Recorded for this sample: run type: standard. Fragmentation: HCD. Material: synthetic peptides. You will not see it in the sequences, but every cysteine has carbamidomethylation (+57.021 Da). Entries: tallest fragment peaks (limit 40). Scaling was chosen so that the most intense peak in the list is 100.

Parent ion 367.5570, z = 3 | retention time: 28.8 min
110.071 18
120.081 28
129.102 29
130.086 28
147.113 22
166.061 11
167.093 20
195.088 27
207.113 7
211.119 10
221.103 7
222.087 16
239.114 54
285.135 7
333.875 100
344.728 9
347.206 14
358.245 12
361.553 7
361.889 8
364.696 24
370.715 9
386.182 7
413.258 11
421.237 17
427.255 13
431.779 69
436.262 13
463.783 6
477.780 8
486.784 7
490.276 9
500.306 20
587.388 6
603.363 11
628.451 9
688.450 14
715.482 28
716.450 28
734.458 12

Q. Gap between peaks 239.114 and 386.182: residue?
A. Difference 147.068, in line with phenylalanine (F) (residue mass 147.068).

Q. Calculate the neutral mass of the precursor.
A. 1099.649 Da, i.e. (m/z − 1.00728) × 3.

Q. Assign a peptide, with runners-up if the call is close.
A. THFSVRLLK
Match probability: 0.99
Also possible: none

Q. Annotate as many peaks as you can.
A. 147.113 (y1), 628.451 (y5), 715.482 (y6), 358.245 (y6^2), 431.779 (y7^2), 500.306 (y8^2), 333.875 (y8^3), 239.114 (b2), 386.182 (b3), 364.696 (b6^2), 421.237 (b7^2), 477.780 (b8^2), 129.102 (y1-H2O), 130.086 (y1-NH3), 221.103 (b2-H2O), 211.119 (a2), 361.553 (parent-H2O^3), 285.135 (HF internal), 490.276 (FSVR internal), 110.071 (Imm-H), 120.081 (Imm-F), 361.889 (parent-H2O^3 isotope)